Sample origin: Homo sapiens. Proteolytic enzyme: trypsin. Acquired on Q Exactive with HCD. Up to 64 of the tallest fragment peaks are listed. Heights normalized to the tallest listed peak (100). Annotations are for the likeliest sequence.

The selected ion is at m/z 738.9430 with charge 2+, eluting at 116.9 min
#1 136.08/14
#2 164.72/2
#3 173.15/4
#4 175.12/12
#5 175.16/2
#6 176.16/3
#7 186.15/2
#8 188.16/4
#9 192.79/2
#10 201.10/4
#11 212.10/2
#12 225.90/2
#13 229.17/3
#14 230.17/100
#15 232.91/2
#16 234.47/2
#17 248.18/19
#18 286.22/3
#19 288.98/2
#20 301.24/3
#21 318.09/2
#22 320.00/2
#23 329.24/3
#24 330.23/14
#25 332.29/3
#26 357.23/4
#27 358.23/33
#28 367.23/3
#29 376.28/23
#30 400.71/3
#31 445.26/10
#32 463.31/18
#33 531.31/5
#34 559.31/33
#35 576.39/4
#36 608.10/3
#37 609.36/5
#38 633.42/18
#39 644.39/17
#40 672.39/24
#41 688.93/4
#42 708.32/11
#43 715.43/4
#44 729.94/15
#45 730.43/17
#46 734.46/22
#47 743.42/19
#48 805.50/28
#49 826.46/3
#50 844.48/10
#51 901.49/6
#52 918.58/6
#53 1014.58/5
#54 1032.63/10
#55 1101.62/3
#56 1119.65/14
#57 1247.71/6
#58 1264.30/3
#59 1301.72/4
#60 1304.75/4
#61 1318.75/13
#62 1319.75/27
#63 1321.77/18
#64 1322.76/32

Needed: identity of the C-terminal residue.
Lysine, K.

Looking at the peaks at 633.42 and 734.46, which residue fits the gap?
Measured gap 101.04 versus residue mass 101.05: a match to threonine (T).

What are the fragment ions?
y1 (376.28); y2 (463.31); y3 (576.39); y4 (633.42); y5 (734.46); y6 (805.50); y7 (918.58); y8 (1032.63); y9 (1119.65); b1 (358.23); b2 (445.26); b3 (559.31); b4 (672.39); b5 (743.42); b6 (844.48); b7 (901.49); b8 (1014.58); b6-H2O (826.46); a1 (330.23); a3 (531.31); a4 (644.39); a5 (715.43); precursor-H2O++ (729.94); precursor-NH3++ (730.43); tag ion (230.17)

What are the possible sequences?
[+229.1629]-QSNLATGLSK[+229.1629]
Estimated confidence: 0.99

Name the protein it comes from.
SH3 domain-containing protein 19 (SH3D19, Q5HYK7), residues 377 to 386.

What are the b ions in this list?
b1, b2, b3, b4, b5, b6, b7 and b8.

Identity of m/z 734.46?
m/z 734.46 represents y5, namely the last 5 residues (TGLSK), charge 1+.